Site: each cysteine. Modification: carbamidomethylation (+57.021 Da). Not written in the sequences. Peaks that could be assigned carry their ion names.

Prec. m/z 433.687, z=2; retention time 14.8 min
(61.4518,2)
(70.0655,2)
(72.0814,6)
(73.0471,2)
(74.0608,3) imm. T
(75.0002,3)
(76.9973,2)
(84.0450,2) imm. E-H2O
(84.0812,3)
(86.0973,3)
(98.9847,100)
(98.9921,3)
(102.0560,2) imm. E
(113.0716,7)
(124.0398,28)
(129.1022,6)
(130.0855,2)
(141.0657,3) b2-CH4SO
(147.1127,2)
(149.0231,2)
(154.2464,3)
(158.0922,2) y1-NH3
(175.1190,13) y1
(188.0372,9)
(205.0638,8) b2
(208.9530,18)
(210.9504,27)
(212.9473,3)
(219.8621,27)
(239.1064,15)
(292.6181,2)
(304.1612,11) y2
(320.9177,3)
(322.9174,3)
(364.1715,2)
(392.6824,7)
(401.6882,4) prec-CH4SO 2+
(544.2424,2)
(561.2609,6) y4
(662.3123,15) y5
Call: GM[+15.9949]TQEER (99%)
PTMs: oxidation on M2
Chemical formula: C32H55N11O15S
Calculated monoisotopic mass: 865.3600 Da
Explained intensity: 19%
Source protein: ATP-dependent RNA helicase WM6 (Hel25E, Q27268)
Location: 317-323
Neutral mass: 865.359 Da
Order not shown by the fragments: G1-M2, Q4-E5

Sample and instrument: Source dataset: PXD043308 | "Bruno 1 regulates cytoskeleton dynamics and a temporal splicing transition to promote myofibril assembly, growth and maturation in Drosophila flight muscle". Species of origin: Drosophila melanogaster. Recorded for this sample: material: flight muscle. Cleavage enzyme: trypsin. Recorded with HCD fragmentation (instrument: Q Exactive HF).